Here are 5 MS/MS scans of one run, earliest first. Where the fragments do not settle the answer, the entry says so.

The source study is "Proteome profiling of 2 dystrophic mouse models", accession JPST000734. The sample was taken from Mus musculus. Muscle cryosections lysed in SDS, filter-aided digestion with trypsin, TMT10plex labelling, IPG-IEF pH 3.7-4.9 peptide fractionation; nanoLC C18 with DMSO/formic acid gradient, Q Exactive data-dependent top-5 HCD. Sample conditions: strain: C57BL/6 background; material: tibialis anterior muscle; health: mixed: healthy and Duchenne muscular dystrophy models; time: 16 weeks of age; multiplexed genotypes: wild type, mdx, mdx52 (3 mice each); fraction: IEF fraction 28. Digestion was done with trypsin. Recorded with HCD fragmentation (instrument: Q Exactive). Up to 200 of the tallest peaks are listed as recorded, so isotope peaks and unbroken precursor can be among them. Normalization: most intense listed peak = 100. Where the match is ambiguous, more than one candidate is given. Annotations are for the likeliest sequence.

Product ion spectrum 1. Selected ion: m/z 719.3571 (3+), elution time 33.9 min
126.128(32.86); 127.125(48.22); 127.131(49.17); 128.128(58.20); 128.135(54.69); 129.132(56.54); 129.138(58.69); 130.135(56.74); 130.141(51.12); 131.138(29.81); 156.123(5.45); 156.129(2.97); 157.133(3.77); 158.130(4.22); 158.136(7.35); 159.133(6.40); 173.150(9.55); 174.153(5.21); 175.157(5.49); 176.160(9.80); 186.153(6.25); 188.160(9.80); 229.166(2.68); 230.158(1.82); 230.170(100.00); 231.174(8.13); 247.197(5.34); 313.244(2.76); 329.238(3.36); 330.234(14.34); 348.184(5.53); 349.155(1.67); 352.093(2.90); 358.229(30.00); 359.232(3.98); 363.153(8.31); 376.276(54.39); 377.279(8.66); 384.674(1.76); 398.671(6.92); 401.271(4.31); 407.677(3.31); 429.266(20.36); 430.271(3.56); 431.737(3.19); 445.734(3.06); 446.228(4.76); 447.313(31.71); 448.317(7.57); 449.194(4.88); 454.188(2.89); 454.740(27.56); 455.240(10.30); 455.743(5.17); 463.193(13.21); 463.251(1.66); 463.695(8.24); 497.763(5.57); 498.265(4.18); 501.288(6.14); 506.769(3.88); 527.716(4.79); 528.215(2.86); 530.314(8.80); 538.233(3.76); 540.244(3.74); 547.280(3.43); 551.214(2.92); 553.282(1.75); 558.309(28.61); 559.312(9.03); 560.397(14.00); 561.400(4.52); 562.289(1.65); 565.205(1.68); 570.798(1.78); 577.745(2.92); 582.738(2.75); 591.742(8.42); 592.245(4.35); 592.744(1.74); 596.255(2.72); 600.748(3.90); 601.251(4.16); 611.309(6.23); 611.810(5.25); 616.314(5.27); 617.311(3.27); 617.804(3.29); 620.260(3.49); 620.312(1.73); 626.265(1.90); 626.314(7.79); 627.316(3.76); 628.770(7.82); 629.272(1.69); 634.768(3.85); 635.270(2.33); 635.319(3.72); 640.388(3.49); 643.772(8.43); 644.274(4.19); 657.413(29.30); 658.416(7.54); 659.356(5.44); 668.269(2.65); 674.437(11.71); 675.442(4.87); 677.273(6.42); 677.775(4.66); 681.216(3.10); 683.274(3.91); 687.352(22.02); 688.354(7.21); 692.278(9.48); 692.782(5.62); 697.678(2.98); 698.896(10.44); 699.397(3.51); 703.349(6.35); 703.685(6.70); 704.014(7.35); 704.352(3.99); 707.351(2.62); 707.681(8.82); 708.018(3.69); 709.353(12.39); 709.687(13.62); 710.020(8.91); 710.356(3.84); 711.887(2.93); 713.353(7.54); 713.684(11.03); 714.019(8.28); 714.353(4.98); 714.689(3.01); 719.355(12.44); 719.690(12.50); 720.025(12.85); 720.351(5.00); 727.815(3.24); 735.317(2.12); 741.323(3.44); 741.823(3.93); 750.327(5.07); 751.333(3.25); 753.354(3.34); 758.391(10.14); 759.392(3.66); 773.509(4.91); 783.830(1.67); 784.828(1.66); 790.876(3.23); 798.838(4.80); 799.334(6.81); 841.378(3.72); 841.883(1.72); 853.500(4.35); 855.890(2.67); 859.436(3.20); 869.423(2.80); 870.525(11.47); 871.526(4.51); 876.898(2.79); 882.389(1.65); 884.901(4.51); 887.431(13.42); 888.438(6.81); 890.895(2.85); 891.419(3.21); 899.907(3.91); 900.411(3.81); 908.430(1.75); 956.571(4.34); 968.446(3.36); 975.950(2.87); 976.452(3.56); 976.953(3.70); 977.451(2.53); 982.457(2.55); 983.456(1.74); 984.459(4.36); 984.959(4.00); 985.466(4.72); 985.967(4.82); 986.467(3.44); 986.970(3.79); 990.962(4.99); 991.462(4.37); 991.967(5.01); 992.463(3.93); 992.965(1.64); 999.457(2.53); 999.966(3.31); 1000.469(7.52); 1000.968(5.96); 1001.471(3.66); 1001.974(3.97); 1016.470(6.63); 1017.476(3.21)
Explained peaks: none made
Putative IDs: unassigned
Precursor neutral mass: 2155.049 Da

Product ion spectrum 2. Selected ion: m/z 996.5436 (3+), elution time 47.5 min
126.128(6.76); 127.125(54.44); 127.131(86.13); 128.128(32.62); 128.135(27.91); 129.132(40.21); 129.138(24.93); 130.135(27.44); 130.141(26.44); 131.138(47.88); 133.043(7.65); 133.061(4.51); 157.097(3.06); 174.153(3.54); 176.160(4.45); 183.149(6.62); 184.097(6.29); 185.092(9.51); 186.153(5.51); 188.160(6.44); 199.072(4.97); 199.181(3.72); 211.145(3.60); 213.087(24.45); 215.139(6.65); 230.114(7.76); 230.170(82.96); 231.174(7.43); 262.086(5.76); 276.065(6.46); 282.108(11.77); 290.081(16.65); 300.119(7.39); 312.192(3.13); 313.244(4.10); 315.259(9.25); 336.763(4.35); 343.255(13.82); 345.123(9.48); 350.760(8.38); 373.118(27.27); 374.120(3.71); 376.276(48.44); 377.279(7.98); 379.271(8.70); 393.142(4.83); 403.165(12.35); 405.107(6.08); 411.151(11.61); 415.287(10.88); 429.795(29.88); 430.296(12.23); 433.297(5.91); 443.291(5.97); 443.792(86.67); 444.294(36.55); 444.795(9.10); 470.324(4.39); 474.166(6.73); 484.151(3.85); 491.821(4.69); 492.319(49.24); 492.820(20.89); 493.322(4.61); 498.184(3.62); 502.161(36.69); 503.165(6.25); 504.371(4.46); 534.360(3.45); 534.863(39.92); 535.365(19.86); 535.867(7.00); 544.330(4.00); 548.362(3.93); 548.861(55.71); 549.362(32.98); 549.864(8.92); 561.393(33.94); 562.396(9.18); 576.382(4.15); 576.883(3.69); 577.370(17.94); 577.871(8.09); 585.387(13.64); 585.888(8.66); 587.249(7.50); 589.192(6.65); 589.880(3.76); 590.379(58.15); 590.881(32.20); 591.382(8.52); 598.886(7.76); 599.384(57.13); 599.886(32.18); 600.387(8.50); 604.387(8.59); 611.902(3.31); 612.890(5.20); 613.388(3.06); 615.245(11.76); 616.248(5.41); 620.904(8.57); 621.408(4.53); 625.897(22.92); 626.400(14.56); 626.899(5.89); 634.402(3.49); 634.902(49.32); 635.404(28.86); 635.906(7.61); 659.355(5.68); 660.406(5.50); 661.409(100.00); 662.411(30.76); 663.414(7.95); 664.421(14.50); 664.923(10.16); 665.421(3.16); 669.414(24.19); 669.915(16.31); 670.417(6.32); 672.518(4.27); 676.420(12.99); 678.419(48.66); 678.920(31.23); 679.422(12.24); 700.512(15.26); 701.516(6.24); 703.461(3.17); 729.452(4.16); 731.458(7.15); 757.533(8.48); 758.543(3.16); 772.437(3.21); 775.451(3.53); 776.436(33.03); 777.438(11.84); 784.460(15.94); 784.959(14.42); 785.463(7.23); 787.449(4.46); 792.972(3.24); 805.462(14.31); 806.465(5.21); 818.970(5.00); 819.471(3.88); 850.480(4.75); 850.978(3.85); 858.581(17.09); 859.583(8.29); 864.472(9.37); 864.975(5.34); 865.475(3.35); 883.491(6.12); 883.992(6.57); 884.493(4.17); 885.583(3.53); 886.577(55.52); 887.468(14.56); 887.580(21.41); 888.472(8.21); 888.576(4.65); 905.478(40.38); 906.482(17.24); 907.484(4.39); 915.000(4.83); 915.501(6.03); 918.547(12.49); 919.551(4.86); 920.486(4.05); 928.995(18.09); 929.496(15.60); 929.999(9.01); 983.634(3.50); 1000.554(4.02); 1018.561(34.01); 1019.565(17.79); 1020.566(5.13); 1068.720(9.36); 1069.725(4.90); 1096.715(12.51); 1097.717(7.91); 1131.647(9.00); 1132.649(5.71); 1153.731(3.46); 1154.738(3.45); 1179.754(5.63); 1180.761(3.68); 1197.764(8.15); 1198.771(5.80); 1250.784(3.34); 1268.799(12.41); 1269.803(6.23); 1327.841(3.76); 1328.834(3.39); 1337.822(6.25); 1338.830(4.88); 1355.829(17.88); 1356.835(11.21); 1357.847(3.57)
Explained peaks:
tag reporter: 126.128
tag reporter: 127.125
tag reporter: 127.131
tag reporter: 128.128
tag reporter: 128.135
tag reporter: 129.132
tag reporter: 129.138
tag reporter: 130.135
tag reporter: 130.141
tag reporter: 131.138
immonium C(cam): 133.043
internal-SP-CO: 157.097
internal-PL-CO: 183.149
internal-SP: 185.092
internal-PL: 211.145
internal-PD: 213.087
internal-LT: 215.139
intact tag: 230.170
intact tag 13C: 231.174
internal-C[Carbamidomethyl]E-CO: 262.086
internal-DC[Carbamidomethyl]: 276.065
internal-SPD-H2O: 282.108
internal-C[Carbamidomethyl]E: 290.081
internal-SPD: 300.119
internal-PLT: 312.192
a1: 315.259
b1: 343.255
b2²⁺: 350.760
internal-PDC[Carbamidomethyl]: 373.118
internal-PDC[Carbamidomethyl] 13C: 374.120
y1: 376.276
y1 13C: 377.279
b3²⁺: 379.271
internal-C[Carbamidomethyl]EI: 403.165
internal-DC[Carbamidomethyl]E: 405.107
internal-K[TMT6plex]G: 415.287
b4²⁺: 443.792
b4²⁺ 13C: 444.294
b4²⁺ 13C2: 444.795
b5²⁺: 492.319
b5²⁺ 13C: 492.820
b5²⁺ 13C2: 493.322
internal-PDC[Carbamidomethyl]E: 502.161
internal-PDC[Carbamidomethyl]E 13C: 503.165
internal-K[TMT6plex]GE: 544.330
b6²⁺: 548.861
b6²⁺ 13C: 549.362
b6²⁺ 13C2: 549.864
b7-H2O²⁺: 590.379
b7-H2O²⁺ 13C: 590.881
b7-H2O²⁺ 13C2: 591.382
b7²⁺: 599.384
b7²⁺ 13C: 599.886
b7²⁺ 13C2: 600.387
y2: 604.387
internal-PDC[Carbamidomethyl]EI: 615.245
internal-PDC[Carbamidomethyl]EI 13C: 616.248
b8-H2O²⁺: 625.897
b8-H2O²⁺ 13C: 626.400
b8-H2O²⁺ 13C2: 626.899
b8²⁺: 634.902
b8²⁺ 13C: 635.404
b8²⁺ 13C2: 635.906
y3: 661.409
y3 13C: 662.411
y3 13C2: 663.414
b9-H2O²⁺: 669.414
b9-H2O²⁺ 13C: 669.915
b9-H2O²⁺ 13C2: 670.417
a2: 672.518
b9²⁺: 678.419
b9²⁺ 13C: 678.920
b9²⁺ 13C2: 679.422
b2: 700.512
b2 13C: 701.516
b3: 757.533
b3 13C: 758.543
b11-H2O²⁺: 775.451
y4: 776.436
y4 13C: 777.438
b11²⁺: 784.460
b11²⁺ 13C: 784.959
b11²⁺ 13C2: 785.463
a4: 858.581
a4 13C: 859.583
b12²⁺: 864.472
b12²⁺ 13C: 864.975
b12²⁺ 13C2: 865.475
b4: 886.577
y5-H2O: 887.468
b4 13C: 887.580
y5-H2O 13C: 888.472
b4 13C2: 888.576
y5: 905.478
y5 13C: 906.482
y5 13C2: 907.484
b13-NH3²⁺: 920.486
b13²⁺: 928.995
b13²⁺ 13C: 929.496
b13²⁺ 13C2: 929.999
b5: 983.634
y6-H2O: 1000.554
y6: 1018.561
y6 13C: 1019.565
y6 13C2: 1020.566
a6: 1068.720
a6 13C: 1069.725
b6: 1096.715
b6 13C: 1097.717
y7: 1131.647
y7 13C: 1132.649
b7-H2O: 1179.754
b7-H2O 13C: 1180.761
b7: 1197.764
b7 13C: 1198.771
b8-H2O: 1250.784
b8: 1268.799
b8 13C: 1269.803
a9: 1327.841
a9 13C: 1328.834
b9-H2O: 1337.822
b9-H2O 13C: 1338.830
b9: 1355.829
b9 13C: 1356.835
b9 13C2: 1357.847
Putative IDs:
  [TMT6plex]-LK[TMT6plex]GEPLTASPDC[Carbamidomethyl]EIIEDGK[Succinyl]K[TMT6plex], probability 90%
Matched intensity: 80%
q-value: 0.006
Precursor neutral mass: 2986.609 Da

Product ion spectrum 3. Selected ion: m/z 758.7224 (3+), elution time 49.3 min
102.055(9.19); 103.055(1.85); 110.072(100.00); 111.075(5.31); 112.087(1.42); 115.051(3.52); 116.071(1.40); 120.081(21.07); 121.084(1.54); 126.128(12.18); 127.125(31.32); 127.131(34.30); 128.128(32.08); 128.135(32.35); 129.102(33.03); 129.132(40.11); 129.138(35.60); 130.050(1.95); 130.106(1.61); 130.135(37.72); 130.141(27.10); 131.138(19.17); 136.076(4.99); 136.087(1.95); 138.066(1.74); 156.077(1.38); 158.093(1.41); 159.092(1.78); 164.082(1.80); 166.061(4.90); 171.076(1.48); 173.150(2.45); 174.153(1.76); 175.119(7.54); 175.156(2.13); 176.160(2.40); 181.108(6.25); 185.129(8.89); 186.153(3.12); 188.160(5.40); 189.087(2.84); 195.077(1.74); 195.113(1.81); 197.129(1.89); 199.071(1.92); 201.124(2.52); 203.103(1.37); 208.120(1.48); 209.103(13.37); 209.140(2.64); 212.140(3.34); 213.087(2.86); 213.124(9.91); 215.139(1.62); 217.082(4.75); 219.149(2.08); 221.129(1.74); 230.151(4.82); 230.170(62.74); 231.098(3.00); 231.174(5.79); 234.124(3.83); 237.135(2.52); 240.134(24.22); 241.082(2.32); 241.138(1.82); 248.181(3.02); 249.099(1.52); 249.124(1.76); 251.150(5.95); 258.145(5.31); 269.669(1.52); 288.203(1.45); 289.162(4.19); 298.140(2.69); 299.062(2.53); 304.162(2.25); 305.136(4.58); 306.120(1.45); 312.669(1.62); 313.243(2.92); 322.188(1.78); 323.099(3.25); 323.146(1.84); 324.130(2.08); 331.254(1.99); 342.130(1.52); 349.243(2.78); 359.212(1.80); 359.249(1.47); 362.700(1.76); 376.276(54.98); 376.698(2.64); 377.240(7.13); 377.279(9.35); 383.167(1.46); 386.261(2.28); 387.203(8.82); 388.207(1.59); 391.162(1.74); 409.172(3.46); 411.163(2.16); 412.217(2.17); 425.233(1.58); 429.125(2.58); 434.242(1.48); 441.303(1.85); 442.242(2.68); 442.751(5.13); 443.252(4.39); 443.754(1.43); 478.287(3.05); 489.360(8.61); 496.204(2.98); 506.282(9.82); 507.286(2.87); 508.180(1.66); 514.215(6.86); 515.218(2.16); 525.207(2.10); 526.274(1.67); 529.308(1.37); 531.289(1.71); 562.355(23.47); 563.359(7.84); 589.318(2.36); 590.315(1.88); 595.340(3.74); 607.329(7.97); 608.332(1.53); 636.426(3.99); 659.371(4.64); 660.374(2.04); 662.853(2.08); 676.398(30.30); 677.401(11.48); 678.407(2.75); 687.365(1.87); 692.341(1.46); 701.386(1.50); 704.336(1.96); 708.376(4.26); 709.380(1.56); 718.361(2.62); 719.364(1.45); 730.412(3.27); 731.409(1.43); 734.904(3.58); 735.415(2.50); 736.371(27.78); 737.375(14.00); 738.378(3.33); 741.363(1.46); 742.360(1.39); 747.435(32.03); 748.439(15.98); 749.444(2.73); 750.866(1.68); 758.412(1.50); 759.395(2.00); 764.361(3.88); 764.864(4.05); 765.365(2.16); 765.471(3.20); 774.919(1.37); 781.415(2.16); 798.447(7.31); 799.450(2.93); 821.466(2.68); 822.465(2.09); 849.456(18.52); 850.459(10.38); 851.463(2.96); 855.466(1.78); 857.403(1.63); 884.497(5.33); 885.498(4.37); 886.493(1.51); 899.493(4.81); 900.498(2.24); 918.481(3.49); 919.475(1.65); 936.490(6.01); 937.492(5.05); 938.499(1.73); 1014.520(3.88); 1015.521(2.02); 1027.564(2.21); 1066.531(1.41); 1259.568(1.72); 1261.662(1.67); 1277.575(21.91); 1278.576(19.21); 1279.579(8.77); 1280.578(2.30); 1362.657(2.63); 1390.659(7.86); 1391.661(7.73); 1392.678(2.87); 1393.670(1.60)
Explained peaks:
immonium E: 102.055
immonium H: 110.072
immonium H 13C: 111.075
immonium F: 120.081
immonium F 13C: 121.084
tag reporter: 126.128
tag reporter: 127.125
tag reporter: 127.131
tag reporter: 128.128
tag reporter: 128.135
tag reporter: 129.132
tag reporter: 129.138
tag reporter: 130.135
tag reporter: 130.141
tag reporter: 131.138
immonium W: 159.092
internal-HA-CO: 181.108
internal-SE-CO: 189.087
internal-SE-H2O: 199.071
internal-IS: 201.124
internal-ET-CO: 203.103
internal-HA: 209.103
internal-ET-H2O: 213.087
internal-SE: 217.082
intact tag: 230.170
internal-ET: 231.098
intact tag 13C: 231.174
internal-IH: 251.150
internal-IHA: 322.188
internal-HAN: 323.146
a1: 349.243
y1-NH3: 359.249
y1: 376.276
b1: 377.240
y1 13C: 377.279
internal-SED[Dehydrated]D: 429.125
y5-NH3²⁺: 434.242
y5²⁺: 442.751
y5²⁺ 13C: 443.252
y5²⁺ 13C2: 443.754
a2: 478.287
b2: 506.282
b2 13C: 507.286
y2: 562.355
y2 13C: 563.359
b3-H2O: 589.318
b3: 607.329
b3 13C: 608.332
y3-NH3: 659.371
y3-NH3 13C: 660.374
y3: 676.398
y3 13C: 677.401
y3 13C2: 678.407
a4: 708.376
a4 13C: 709.380
b4-H2O: 718.361
b4-H2O 13C: 719.364
y4-NH3: 730.412
y4-NH3 13C: 731.409
b4: 736.371
b4 13C: 737.375
b4 13C2: 738.378
y4: 747.435
y4 13C: 748.439
y4 13C2: 749.444
b11²⁺: 764.361
b11²⁺ 13C: 764.864
b11²⁺ 13C2: 765.365
a5: 821.466
a5 13C: 822.465
b5: 849.456
b5 13C: 850.459
b5 13C2: 851.463
y5: 884.497
y5 13C: 885.498
y5 13C2: 886.493
b6-H2O: 918.481
b6: 936.490
b6 13C: 937.492
b6 13C2: 938.499
b9-H2O: 1259.568
b9: 1277.575
b9 13C: 1278.576
b9 13C2: 1279.579
b9 13C3: 1280.578
a10: 1362.657
b10: 1390.659
b10 13C: 1391.661
Putative IDs:
  [TMT6plex]-FETEISED[Dehydrated]DIHANWK[TMT6plex], probability 40%
  [TMT6plex]-FETEISEDD[Dehydrated]IHANWK[TMT6plex], probability 40%
  [TMT6plex]-FETEISE[Dehydrated]DDIHANWK[TMT6plex], probability 5%
Precursor neutral mass: 2273.145 Da

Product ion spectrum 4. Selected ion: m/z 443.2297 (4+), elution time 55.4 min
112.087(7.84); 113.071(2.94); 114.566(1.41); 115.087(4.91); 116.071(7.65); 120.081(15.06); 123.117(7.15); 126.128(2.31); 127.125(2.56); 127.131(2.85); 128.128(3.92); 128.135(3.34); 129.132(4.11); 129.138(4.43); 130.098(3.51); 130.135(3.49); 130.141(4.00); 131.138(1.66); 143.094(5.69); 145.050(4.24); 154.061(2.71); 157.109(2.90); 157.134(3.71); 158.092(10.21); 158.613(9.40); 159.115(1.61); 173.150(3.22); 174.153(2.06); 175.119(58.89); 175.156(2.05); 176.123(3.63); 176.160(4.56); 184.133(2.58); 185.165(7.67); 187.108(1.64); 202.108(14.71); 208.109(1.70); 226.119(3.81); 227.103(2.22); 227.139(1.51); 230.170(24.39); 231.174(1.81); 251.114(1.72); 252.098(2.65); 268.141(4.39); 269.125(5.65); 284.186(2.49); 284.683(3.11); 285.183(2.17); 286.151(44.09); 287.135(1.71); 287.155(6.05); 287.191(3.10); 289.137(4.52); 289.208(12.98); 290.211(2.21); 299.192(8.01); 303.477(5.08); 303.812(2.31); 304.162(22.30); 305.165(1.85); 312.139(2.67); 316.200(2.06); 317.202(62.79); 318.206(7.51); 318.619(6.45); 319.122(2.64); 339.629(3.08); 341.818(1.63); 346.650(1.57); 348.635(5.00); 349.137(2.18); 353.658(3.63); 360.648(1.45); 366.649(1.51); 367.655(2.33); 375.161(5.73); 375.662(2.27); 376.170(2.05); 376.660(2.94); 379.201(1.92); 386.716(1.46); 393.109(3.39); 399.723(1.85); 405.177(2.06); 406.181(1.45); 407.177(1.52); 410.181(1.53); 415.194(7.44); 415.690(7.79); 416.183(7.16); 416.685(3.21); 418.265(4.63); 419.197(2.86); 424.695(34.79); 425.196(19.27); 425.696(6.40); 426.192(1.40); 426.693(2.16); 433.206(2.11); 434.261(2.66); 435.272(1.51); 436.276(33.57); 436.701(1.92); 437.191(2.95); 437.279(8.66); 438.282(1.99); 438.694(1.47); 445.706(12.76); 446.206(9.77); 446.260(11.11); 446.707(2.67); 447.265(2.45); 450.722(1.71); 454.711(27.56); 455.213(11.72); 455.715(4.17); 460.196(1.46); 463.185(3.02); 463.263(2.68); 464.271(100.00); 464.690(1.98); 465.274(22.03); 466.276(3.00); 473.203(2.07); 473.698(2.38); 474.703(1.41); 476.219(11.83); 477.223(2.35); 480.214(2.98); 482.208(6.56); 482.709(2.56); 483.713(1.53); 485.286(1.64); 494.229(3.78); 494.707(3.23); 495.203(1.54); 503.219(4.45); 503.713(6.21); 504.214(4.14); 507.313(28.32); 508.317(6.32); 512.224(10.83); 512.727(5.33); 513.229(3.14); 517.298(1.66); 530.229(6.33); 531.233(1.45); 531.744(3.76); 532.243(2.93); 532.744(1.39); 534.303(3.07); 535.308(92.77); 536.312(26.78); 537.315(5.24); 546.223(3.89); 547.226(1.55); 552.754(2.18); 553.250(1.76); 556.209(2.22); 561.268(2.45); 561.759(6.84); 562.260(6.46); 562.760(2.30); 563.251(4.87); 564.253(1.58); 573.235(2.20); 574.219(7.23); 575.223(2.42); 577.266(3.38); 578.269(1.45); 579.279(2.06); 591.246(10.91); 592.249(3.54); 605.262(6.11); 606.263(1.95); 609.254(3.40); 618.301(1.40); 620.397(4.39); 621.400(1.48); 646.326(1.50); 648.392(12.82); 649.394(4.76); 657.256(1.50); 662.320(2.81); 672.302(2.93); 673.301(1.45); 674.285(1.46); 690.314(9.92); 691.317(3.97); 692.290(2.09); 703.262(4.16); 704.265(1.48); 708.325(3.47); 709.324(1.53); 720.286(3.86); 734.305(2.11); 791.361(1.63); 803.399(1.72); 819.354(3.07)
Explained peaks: none made
Putative IDs: no reliable match
Precursor neutral mass: 1768.890 Da

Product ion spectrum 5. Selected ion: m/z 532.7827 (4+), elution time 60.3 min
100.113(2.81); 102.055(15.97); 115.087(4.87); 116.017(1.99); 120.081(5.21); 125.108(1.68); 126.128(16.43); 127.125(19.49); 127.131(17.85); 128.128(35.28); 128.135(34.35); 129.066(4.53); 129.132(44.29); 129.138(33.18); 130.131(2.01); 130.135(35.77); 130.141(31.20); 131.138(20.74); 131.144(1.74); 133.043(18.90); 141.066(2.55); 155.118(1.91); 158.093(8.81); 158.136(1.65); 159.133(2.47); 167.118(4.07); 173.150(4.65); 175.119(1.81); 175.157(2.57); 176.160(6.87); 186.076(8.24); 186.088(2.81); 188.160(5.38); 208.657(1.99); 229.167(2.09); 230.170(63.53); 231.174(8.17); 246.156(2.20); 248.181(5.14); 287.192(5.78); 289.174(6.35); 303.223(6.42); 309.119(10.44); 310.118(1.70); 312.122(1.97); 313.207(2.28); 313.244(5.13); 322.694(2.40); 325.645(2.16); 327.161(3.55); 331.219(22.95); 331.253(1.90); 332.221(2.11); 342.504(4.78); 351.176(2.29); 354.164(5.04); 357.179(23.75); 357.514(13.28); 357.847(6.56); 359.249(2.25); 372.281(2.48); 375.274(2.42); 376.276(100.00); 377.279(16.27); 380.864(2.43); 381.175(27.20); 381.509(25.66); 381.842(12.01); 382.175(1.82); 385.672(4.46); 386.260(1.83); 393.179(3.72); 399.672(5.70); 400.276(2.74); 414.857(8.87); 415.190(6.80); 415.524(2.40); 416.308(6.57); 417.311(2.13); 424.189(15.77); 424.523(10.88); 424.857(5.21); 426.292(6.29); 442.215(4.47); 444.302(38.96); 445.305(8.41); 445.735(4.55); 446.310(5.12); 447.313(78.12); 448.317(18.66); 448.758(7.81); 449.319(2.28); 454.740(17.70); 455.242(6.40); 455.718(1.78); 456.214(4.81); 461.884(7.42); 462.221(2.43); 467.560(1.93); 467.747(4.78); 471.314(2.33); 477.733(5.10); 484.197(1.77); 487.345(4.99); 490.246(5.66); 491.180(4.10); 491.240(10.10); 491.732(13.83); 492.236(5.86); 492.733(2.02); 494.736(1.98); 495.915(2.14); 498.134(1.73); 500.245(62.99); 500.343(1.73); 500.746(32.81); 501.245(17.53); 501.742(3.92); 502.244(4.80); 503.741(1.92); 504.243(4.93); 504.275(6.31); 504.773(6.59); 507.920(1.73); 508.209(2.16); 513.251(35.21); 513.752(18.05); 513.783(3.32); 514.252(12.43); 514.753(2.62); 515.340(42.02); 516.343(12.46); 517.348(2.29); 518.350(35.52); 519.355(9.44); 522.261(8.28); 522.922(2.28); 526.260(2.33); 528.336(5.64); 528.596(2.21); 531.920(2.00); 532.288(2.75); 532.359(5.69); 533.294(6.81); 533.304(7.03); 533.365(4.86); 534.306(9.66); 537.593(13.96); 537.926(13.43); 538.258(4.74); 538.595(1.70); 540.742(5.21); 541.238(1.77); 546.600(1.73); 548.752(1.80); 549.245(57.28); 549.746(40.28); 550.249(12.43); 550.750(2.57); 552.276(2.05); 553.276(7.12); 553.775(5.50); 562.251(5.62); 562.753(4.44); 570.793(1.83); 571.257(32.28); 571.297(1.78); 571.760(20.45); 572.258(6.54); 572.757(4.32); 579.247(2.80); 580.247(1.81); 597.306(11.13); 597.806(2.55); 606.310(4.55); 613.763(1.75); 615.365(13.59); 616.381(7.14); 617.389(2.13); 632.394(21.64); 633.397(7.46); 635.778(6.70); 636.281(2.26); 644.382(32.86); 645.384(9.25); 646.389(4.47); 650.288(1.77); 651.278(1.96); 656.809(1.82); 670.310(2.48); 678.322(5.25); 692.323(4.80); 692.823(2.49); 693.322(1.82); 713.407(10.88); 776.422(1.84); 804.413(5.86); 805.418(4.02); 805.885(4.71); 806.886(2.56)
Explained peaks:
immonium E: 102.055
tag reporter: 126.128
tag reporter: 127.125
tag reporter: 127.131
tag reporter: 128.128
tag reporter: 128.135
tag reporter: 129.132
tag reporter: 129.138
tag reporter: 130.131
tag reporter: 130.135
tag reporter: 130.141
tag reporter: 131.138
tag reporter: 131.144
immonium C(cam): 133.043
intact tag: 230.170
intact tag 13C: 231.174
a1: 303.223
b1: 331.219
b1 13C: 332.221
y1-NH3: 359.249
y1: 376.276
y1 13C: 377.279
a2: 416.308
a2 13C: 417.311
b2-H2O: 426.292
b2: 444.302
b2 13C: 445.305
b2 13C2: 446.310
y2: 447.313
y2 13C: 448.317
y2 13C2: 449.319
a3: 487.345
internal-C[Carbamidomethyl]LAD[Cation:Ca]: 498.134
y3-H2O: 500.343
b3: 515.340
b3 13C: 516.343
b3 13C2: 517.348
y3: 518.350
y3 13C: 519.355
y8²⁺: 570.793
y8²⁺ 13C: 571.297
y9-H2O²⁺: 597.306
y9-H2O²⁺ 13C: 597.806
y9²⁺: 606.310
y4-NH3: 615.365
y4: 632.394
y4 13C: 633.397
b4: 644.382
b4 13C: 645.384
b4 13C2: 646.389
a5: 776.422
b5: 804.413
b5 13C: 805.418
Putative IDs:
  [TMT6plex]-TIAEC[Carbamidomethyl]LADELINAAK[TMT6plex] plus a calcium ion in place of two protons (+37.947 Da), site not determined, probability 90%
Precursor neutral mass: 2127.102 Da